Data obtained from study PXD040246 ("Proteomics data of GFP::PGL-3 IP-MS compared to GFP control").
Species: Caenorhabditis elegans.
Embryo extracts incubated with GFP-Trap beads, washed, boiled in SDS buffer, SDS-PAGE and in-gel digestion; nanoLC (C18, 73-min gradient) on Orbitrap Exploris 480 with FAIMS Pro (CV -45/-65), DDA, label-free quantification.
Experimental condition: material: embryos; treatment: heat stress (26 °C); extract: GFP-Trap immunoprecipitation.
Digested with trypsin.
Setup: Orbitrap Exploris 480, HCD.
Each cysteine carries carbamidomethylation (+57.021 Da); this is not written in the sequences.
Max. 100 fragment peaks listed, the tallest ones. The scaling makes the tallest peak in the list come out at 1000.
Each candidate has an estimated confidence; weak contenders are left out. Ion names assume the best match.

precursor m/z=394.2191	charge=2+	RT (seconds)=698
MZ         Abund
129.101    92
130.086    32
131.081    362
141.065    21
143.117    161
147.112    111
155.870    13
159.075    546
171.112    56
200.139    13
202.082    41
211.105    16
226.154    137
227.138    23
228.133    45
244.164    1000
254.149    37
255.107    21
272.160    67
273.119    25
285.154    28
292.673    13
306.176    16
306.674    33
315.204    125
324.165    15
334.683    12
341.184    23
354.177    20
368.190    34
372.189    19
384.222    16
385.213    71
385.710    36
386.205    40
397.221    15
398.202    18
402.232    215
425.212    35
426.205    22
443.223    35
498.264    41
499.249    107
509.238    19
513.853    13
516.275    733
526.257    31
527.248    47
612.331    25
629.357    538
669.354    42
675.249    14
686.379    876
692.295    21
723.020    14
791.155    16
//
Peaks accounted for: y2 244.164, y7 686.379, y5 516.275, b2 159.075, y6 629.357, a2 131.081, y4 402.232, internal GL-CO 143.117, y2-H2O 226.154, y3 315.204, y1 147.112, y5-NH3 499.249, y1-H2O 129.101, precursor-H2O^2+ 385.213, b3 272.160, internal GL 171.112, b6-NH3 527.248, internal LN 228.133, y7-NH3 669.354, y5-H2O 498.264, internal NS 202.082, b4 386.205, b3-H2O 254.149, b4-H2O 368.190, y1-NH3 130.086, b6-H2O 526.257, internal GLN 285.154, internal NSA 273.119, y6-NH3 612.331, y2-NH3 227.138, internal NSA-H2O 255.107, b2-H2O 141.065, y6-H2O^2+ 306.176, y4-H2O 384.222, internal LN-CO 200.139
Candidate sequences:
1. TGLNSAPK	99%
PTMs: none; Monoisotopic mass: 786.4236 Da; Error: +0.1 ppm; Explained intensity: 93%; Bond coverage: 7 of 7; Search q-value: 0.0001; From protein: UDP-Glucose Glycoprotein glucosylTransferase (uggt-1, Q9GPA0); Residues: 587-594